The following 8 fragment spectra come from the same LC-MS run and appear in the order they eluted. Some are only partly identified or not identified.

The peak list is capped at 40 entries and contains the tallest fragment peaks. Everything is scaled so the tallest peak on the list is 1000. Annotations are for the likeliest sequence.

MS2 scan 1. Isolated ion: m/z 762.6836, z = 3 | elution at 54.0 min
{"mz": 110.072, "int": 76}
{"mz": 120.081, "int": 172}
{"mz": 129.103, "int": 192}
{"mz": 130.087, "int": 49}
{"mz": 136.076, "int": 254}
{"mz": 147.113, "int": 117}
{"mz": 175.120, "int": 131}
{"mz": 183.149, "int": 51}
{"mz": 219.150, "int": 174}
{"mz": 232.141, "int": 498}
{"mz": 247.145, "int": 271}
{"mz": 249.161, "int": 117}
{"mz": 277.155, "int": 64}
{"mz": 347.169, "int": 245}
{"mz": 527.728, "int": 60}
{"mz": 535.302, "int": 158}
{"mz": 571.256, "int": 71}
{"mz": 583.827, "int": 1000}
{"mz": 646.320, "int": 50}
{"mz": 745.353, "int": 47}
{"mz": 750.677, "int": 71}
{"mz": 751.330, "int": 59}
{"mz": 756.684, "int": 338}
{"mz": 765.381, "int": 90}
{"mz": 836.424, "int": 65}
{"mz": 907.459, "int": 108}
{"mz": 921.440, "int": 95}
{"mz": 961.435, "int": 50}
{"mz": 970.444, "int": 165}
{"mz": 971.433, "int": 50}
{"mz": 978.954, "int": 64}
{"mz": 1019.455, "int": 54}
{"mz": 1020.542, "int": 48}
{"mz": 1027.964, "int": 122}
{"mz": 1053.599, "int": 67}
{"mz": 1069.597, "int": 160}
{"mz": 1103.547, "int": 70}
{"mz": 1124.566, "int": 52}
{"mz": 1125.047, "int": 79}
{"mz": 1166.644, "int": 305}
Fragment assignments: y1+ +R 175.120, y2+ +G 232.141, y3+ +D 347.169, y6+ +AID 646.320, b2+ +LY 277.155, b17++ 970.444, b18++ +D 1027.964, b18-NH3++ 1019.455, a2+ 249.161, parent-H2O+++ 756.684, Imm-Y 136.076
Best candidate: LYMEARPLEEGLAEAIDDGR with a potassium ion in place of a proton (+37.956 Da); the site is not settled
P(correct): 0.40

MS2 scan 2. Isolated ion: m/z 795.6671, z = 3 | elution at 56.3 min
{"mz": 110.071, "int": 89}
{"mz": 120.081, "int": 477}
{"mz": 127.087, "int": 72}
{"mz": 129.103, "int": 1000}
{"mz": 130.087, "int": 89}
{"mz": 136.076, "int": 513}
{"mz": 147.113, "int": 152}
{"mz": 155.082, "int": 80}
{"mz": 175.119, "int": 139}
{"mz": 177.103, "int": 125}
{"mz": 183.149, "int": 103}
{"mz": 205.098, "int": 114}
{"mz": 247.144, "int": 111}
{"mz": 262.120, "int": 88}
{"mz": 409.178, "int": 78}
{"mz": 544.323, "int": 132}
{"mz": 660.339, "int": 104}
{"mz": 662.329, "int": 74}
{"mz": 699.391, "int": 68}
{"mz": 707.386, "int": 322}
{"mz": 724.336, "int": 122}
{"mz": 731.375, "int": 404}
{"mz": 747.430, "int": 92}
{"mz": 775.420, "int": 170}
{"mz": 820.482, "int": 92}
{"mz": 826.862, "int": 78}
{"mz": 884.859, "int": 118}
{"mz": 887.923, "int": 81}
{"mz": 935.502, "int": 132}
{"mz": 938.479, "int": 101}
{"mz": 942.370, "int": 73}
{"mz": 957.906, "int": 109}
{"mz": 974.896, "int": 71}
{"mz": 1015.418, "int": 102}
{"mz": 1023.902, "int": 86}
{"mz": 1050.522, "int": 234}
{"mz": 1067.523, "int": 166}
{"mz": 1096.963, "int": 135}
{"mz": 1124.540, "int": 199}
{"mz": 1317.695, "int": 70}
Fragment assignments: y1+ +K 147.113, y3+ +M(ox)D 409.178, y6+ +PAF 724.336, y1-H2O+ 129.103, y1-NH3+ 130.087, y6-CH4SO+ 660.339, y7-CH4SO+ 731.375, int GGF 262.120, Imm-F 120.081, Imm-Y 136.076
Best candidate: KYDFDNTMGGFYIAPAFM(ox)DK and a calcium ion in place of two protons (+37.947 Da), position not fixed by the fragments
P(correct): 0.40

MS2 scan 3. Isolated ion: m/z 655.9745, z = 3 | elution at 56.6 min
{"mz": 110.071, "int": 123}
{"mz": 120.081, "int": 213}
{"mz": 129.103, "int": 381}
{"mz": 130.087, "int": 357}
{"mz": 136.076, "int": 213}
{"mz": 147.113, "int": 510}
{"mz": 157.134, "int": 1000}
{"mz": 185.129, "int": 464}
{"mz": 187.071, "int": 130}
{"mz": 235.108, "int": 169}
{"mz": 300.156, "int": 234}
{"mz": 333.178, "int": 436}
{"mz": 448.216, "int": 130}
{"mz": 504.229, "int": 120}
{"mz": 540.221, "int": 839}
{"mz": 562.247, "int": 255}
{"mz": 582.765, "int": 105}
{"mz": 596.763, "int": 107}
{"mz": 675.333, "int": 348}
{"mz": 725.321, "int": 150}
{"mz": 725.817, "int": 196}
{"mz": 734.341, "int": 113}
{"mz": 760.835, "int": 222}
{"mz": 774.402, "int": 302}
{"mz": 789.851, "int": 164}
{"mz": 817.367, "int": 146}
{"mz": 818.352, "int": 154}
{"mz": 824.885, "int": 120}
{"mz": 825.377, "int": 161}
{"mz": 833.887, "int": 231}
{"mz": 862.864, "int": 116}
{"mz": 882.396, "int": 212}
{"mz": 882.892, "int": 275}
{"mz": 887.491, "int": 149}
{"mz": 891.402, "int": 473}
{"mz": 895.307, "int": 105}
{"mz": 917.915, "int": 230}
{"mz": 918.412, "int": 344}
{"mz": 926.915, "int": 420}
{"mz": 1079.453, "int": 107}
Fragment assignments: y1+ +K 147.113, y3+ +GE 333.178, y5+ +ND 562.247, y6+ +L 675.333, y7+ +V 774.402, y8+ +I 887.491, y13++ 734.341, y15++ +AQ 833.887, y16++ +D 891.402, y17++ +A 926.915, b2+ +LA 185.129, b3+ +D 300.156, y1-H2O+ 129.103, y1-NH3+ 130.087, y13-NH3++ 725.817, y14-NH3++ 789.851, y15-H2O++ 824.885, y15-NH3++ 825.377, y16-H2O++ 882.396, y16-NH3++ 882.892, y17-H2O++ 917.915, y17-NH3++ 918.412, a2+ 157.134, int AD 187.071
Best candidate: LADAQNALEDIVLNDGEK with a calcium ion in place of two protons (+37.947 Da); the site is not settled
P(correct): 0.90

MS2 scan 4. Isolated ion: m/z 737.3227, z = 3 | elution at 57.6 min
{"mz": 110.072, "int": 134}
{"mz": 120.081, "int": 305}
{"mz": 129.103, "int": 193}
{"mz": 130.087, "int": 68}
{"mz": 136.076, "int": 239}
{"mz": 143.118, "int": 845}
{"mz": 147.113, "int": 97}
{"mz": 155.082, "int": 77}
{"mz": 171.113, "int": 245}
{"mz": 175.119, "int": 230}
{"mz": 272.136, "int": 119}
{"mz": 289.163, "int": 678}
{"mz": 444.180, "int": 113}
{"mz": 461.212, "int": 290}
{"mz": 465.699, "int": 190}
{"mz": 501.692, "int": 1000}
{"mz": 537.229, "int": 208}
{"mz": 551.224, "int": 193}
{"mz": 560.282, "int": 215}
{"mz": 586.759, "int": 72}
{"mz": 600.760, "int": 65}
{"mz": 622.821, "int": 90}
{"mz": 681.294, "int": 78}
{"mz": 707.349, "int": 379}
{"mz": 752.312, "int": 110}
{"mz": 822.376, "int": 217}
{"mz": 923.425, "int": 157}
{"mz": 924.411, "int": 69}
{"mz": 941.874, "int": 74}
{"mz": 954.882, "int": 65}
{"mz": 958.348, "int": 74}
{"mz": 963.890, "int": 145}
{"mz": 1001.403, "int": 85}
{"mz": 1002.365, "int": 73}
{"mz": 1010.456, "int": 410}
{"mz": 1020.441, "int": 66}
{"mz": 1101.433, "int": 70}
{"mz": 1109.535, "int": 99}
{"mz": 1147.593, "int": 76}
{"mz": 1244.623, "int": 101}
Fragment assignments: y1+ +R 175.119, y8+ 923.425, y9+ +S 1010.456, y10+ +V 1109.535, y17++ 963.890, y18++ +L 1020.441, b2+ +GI 171.113, b9+ 1002.365, b10+ +V 1101.433, y17-H2O++ 954.882, a2+ 143.118, Imm-F 120.081, Imm-Y 136.076
Best candidate: GILGYTDEDVVSNDFVGDTR with a calcium ion in place of two protons (+37.947 Da) (unlocalised)
P(correct): 0.40

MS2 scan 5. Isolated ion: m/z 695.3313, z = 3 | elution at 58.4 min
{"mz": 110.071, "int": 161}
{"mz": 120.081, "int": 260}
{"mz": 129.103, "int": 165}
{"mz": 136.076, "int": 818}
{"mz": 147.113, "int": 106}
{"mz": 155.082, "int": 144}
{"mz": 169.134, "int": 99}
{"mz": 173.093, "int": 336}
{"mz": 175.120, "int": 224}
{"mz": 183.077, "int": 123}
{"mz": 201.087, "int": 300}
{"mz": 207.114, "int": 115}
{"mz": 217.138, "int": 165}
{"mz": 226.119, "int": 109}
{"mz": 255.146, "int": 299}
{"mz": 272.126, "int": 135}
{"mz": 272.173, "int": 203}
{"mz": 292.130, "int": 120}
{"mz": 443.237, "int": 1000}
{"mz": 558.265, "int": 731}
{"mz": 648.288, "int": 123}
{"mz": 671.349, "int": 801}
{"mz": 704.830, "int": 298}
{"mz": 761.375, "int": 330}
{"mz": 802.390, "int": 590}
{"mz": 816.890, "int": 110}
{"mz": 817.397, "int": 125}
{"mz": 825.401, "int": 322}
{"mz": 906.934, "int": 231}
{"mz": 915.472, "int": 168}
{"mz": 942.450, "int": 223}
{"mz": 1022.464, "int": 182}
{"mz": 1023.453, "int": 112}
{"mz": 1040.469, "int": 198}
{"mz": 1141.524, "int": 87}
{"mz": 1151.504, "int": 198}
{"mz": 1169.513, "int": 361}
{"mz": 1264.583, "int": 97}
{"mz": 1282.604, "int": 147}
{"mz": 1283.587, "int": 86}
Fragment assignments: y1+ +R 175.120, y2+ +P 272.173, y4+ +GN 443.237, y5+ +D 558.265, y6+ +L 671.349, y7+ +M 802.390, y8+ +L 915.472, y11++ +ND(na)E 648.288, y12++ +I 704.830, y13++ +I 761.375, y14++ +Q 825.401, y15++ +Y 906.934, y16++ +A 942.450, b2+ +EA 201.087, b3+ +A 272.126, b9+ 1040.469, b10+ +E 1169.513, b11+ +L 1282.604, y2-NH3+ 255.146, y14-NH3++ 816.890, b2-H2O+ 183.077, b9-H2O+ 1022.464, b10-H2O+ 1151.504, b11-H2O+ 1264.583, a2+ 173.093, a10+ 1141.524, int YQ 292.130, Imm-Y 136.076, y14-NH3++ M+1 817.397
Best candidate: EAAYQIINDELMLDGNPR, carrying a sodium ion in place of a proton (+21.982 Da) at an undetermined site
P(correct): 0.90

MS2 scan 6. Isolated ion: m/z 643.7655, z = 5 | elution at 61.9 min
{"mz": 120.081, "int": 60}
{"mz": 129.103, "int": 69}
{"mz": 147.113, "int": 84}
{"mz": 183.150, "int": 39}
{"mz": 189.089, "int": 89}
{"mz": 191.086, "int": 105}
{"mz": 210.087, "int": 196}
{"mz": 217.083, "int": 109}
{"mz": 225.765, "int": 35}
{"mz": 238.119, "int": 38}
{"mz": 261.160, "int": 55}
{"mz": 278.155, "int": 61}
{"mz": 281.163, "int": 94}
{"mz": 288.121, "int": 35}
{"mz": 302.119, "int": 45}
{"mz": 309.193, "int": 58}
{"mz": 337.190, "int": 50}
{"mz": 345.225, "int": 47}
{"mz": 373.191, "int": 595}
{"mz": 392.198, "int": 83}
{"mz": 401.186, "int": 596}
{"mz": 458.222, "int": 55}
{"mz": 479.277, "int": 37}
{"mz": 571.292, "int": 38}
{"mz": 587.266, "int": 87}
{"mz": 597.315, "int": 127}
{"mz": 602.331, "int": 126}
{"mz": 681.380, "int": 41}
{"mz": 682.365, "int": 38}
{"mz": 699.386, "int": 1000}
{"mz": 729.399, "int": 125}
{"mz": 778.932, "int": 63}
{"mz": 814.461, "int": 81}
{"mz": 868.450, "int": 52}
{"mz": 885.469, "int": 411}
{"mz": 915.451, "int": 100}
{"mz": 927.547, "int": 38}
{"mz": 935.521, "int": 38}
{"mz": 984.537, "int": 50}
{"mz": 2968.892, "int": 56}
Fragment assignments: y3+ +GLR 345.225, y13++ 729.399, y14++ +V 778.932, y15++ +A 814.461, y17++ +LL 927.547, b2+ +SE 217.083, b3+ +A 288.121, b13++ 681.380, y5-NH3+ 571.292, a2+ 189.089
Best candidate: SEALEPTRPAVPILLAVGAIHQHLIQN(deam)GLR
P(correct): 0.55

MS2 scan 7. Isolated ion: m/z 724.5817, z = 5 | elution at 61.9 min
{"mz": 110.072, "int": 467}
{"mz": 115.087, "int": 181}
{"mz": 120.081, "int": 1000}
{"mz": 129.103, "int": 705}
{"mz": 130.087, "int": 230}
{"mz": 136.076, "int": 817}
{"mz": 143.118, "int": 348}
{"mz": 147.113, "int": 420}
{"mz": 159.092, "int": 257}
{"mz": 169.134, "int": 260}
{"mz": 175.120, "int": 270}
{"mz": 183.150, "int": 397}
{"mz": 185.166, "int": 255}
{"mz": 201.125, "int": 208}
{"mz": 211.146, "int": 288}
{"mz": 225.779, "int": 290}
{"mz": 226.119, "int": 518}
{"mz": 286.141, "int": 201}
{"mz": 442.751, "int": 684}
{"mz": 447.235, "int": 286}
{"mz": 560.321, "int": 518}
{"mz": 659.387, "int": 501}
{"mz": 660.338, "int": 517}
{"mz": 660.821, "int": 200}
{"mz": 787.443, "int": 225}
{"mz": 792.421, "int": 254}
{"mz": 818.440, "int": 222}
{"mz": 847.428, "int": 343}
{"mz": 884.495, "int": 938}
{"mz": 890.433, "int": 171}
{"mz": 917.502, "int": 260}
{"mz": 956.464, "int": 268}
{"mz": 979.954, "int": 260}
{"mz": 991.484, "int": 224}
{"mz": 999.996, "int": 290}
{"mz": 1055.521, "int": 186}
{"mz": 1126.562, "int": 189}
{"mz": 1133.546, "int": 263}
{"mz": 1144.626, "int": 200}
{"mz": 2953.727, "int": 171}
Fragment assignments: y1+ +R 175.120, y4+ +SAN 447.235, y5+ +I 560.321, y6+ +V 659.387, y7+ +Q 787.443, y8+ +P 884.495, y8++ 442.751, b11+ 1126.562, b13++ +HG 660.821, b19++ 991.484, b20++ +K 1055.521, int ADV 286.141, Imm-H 110.072, Imm-F 120.081
Best candidate: LEGHFGSLADVHGLFDTNAKPIAFPVPQVISANR isolated at M+1
P(correct): 0.85

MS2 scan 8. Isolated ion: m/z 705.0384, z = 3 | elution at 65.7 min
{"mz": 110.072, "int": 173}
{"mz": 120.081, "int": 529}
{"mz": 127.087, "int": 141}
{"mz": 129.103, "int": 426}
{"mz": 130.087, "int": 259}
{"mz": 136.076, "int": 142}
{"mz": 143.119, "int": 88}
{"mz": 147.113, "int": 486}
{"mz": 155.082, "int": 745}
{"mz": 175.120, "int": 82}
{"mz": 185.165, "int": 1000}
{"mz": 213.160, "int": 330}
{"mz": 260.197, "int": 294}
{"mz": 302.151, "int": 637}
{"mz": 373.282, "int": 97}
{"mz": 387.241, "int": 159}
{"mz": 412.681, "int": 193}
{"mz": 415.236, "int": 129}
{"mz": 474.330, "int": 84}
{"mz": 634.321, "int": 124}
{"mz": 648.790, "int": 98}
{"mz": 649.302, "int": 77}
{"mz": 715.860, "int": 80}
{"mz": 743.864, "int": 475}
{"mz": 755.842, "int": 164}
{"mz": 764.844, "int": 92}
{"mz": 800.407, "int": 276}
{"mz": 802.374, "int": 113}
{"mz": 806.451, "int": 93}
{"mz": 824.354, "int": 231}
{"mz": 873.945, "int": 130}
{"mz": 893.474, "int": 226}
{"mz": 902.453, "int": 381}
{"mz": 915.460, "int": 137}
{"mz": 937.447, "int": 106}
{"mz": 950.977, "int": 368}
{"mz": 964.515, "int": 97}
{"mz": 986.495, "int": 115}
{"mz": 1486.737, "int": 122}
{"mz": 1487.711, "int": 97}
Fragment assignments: y1+ +K 147.113, y2+ +L 260.197, y3+ +L 373.282, y4+ +T 474.330, y7+ +SNM 806.451, y8+ +S 893.474, y9+ +A 964.515, y15++ 743.864, y16++ +L 800.407, y17++ +F 873.945, y18++ +G 902.453, y19++ +P 950.977, b2+ +VL 213.160, y1-H2O+ 129.103, y1-NH3+ 130.087, y12-H2O++ 634.321, a2+ 185.165, int PG-CO 127.087, int PG 155.082, int PGF 302.151, int LPGF 415.236, Imm-F 120.081
Best candidate: VLPGFLGGSADLASSNMTLLK, carrying a sodium ion in place of a proton (+21.982 Da) at an undetermined site
P(correct): 0.85

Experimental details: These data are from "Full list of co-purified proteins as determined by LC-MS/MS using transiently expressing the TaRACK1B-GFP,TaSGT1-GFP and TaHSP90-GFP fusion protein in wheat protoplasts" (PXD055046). The sample was obtained from Triticum aestivum. Sample conditions: material: protoplasts; genotype: transient expression of TaSGT1-GFP; treatment: bait TaSGT1-GFP; time: 16 h after transfection; extract: immunoprecipitation eluate. Proteins were cut into peptides with trypsin. Fragment ions were generated by HCD.